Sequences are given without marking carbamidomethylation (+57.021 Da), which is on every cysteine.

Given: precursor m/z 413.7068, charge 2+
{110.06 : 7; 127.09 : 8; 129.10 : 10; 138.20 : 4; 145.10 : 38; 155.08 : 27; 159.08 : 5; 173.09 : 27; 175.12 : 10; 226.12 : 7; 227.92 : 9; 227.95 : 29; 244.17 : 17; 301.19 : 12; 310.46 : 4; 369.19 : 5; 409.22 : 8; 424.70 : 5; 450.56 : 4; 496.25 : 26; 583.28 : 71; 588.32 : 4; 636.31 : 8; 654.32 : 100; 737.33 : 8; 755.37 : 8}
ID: ATASSSFR - 99%
Calculated monoisotopic mass: 825.3981 Da
Backbone bonds with an ion: 6 of 7
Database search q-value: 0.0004
Ion assignments:
{110.06 : 7 = ?; 127.09 : 8 = ?; 129.10 : 10 = ?; 138.20 : 4 = ?; 145.10 : 38 = a2+; 155.08 : 27 = b2-H2O+; 159.08 : 5 = int(AS); 173.09 : 27 = b2+; 175.12 : 10 = y1+; 226.12 : 7 = b3-H2O+; 227.92 : 9 = ?; 227.95 : 29 = ?; 244.17 : 17 = ?; 301.19 : 12 = ?; 310.46 : 4 = ?; 369.19 : 5 = y7-H2O++; 409.22 : 8 = y3+; 424.70 : 5 = ?; 450.56 : 4 = ?; 496.25 : 26 = y4+; 583.28 : 71 = y5+; 588.32 : 4 = ?; 636.31 : 8 = y6-H2O+; 654.32 : 100 = y6+; 737.33 : 8 = ?; 755.37 : 8 = y7+}

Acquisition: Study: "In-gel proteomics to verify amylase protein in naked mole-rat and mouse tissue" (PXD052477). Species listed for the study: Mus musculus and Heterocephalus glaber. Experimental condition: extract: in-gel tryptic digest. The protein sample was treated with trypsin for digestion. Instrument used: Orbitrap Exploris 480. Fragmentation used: HCD.